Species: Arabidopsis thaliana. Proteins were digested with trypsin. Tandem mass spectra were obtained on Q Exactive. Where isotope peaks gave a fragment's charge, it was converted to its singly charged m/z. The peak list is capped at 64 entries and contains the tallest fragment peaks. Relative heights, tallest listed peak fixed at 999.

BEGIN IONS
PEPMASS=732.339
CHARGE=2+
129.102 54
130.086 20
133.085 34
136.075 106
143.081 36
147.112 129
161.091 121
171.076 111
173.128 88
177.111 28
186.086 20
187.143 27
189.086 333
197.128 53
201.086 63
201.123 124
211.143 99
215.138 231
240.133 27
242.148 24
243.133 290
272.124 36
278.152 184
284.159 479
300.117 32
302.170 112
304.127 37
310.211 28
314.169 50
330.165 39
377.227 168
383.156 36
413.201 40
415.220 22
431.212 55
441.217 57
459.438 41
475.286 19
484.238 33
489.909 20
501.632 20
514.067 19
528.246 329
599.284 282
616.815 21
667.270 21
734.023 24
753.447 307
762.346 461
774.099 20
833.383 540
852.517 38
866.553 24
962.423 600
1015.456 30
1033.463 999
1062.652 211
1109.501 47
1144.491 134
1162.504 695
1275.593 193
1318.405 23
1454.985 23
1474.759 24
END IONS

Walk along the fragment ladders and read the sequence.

Taking the precursor at m/z 732.339 with its charge of 2+, we get a neutral mass of 1462.663 Da.

y fragments, read from the C-terminus, starting with one water and one proton (19.018):
y1 147.112: +128.094 = K
y2 278.152: +131.040 = M
y3 441.217: +163.065 = Y
y4 528.246: +87.029 = S
y5 599.284: +71.038 = A
y6 762.346: +163.062 = Y
y7 833.383: +71.037 = A
y8 962.423: +129.040 = E
y9 1033.463: +71.040 = A
y10 1162.504: +129.041 = E
y11 1275.593: +113.089 = L/I
Step from the last y ion to MH+: 188.08 = possibly G + M, or S + T (order not shown)

b ladder from the N-terminus, baseline proton = 1.007:
b2 189.086: +188.079 = possibly G + M, or S + T (order not shown)
b3 302.170: +113.084 = L/I
b4 431.212: +129.042 = E

Result: [188.079 Da]LEAEAYASYMK, incomplete where a mass is shown. L is written for L/I.

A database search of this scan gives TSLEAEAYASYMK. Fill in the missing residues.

The gap of 188.079 is TS, calculated 188.080.
The whole peptide comes to 1462.665 Da, against 1462.663 measured.

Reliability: 99%
Peak annotations: y(1)-H2O = 129.102, y(1)-NH3 = 130.086, imm Y = 136.075, y(1) = 147.112, a(2) = 161.091, b(2)-H2O = 171.076, int. SL-CO = 173.128, b(2) = 189.086, int. EA = 201.086, int. SL = 201.123, int. LE-CO = 215.138, int. LE = 243.133, int. AEA = 272.124, y(2) = 278.152, b(3)-H2O = 284.159, b(3) = 302.170, int. LEA = 314.169, int. SLE = 330.165, b(4)-H2O = 413.201, b(4) = 431.212, y(3) = 441.217, b(5)-H2O = 484.238, y(4) = 528.246, y(5) = 599.284, y(6) = 762.346, y(7) = 833.383, y(8) = 962.423, y(9)-H2O = 1015.456, y(9) = 1033.463, y(10)-H2O = 1144.491, y(10) = 1162.504, y(11) = 1275.593